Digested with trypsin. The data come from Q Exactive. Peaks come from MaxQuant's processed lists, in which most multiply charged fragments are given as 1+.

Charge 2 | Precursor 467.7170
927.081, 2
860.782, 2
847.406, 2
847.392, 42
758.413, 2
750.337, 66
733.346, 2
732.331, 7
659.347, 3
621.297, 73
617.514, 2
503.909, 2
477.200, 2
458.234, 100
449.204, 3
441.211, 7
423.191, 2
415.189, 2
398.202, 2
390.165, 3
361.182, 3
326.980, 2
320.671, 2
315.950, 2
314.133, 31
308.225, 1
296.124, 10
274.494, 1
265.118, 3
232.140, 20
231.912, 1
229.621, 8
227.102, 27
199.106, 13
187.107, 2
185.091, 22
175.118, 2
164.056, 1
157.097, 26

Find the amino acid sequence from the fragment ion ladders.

The precursor sits at m/z 467.7170 with charge 2+, so the neutral mass is 933.419 Da.

For the y series, read from the C-terminus and start from water plus a proton (19.018):
y1 175.118: +156.100 = R
y2 232.140: +57.022 = G
y3 361.182: +129.042 = E
y4 458.234: +97.052 = P
y5 621.297: +163.063 = Y
y6 750.337: +129.040 = E
y7 847.392: +97.055 = P
Difference between MH+ and the last y ion: 87.03 = S

Reading from the N-terminal end, the b series starts at a proton (1.007):
b2 185.091: +184.084 = a gap that may be P + S (this step gives no order)
b3 314.133: +129.042 = E
b4 477.200: +163.067 = Y

So the match is SPEYPEGR, and its mass works out to 933.419 Da.

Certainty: 0.99
Labelled peaks: a2 157.097; y1 175.118; b2 185.091; internal PE-28 199.106; internal PE 227.102; y4^2 229.621; y2 232.140; b3-18 296.124; b3 314.133; y3 361.182; internal PEY 390.165; y7-18^2 415.189; y4-17 441.211; a4 449.204; y4 458.234; b4 477.200; y5 621.297; y6-18 732.331; y6 750.337; y7 847.392